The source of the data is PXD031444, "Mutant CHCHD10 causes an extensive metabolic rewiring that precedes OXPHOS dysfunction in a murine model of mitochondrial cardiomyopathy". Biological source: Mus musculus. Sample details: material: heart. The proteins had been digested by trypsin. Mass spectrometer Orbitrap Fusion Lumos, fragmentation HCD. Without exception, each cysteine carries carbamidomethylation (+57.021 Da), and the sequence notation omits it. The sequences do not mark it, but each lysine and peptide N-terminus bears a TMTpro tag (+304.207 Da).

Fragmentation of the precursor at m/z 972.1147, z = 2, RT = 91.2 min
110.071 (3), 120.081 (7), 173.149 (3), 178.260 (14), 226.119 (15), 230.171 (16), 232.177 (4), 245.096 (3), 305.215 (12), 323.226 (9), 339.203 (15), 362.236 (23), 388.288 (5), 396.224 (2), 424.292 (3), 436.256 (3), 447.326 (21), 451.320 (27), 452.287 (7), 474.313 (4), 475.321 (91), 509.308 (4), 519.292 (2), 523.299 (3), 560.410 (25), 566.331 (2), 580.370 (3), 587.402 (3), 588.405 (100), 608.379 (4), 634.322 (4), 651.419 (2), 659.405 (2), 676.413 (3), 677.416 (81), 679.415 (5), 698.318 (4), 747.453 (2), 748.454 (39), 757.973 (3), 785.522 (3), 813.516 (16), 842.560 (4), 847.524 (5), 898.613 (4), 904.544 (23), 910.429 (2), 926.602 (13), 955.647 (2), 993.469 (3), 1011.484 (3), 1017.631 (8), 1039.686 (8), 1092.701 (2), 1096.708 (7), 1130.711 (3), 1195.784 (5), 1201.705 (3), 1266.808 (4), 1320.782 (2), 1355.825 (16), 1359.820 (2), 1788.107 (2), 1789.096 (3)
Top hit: GLIPQLIGVAPEK, probability 50%; or GLLPQLLGVAPEK, probability 50%
Precursor neutral mass: 1942.215 Da
Fragment assignments, taking the likeliest candidate:
m/z 451.320: y1
m/z 677.416: y3
m/z 748.454: y4
m/z 847.524: y5
m/z 904.544: y6
m/z 1017.631: y7
m/z 1130.711: y8
m/z 1355.825: y10
m/z 362.236: b1
m/z 475.321: b2
m/z 588.405: b3
m/z 813.516: b5
m/z 926.602: b6
m/z 1039.686: b7
m/z 1096.708: b8
m/z 1195.784: b9
m/z 1266.808: b10
m/z 659.405: y3-H2O
m/z 447.326: a2
m/z 560.410: a3
m/z 785.522: a5
m/z 226.119: int. PQ
m/z 339.203: int. IPQ
m/z 452.287: int. LIPQ
m/z 509.308: int. PQLIG
m/z 608.379: int. PQLIGV
m/z 305.215: tag ion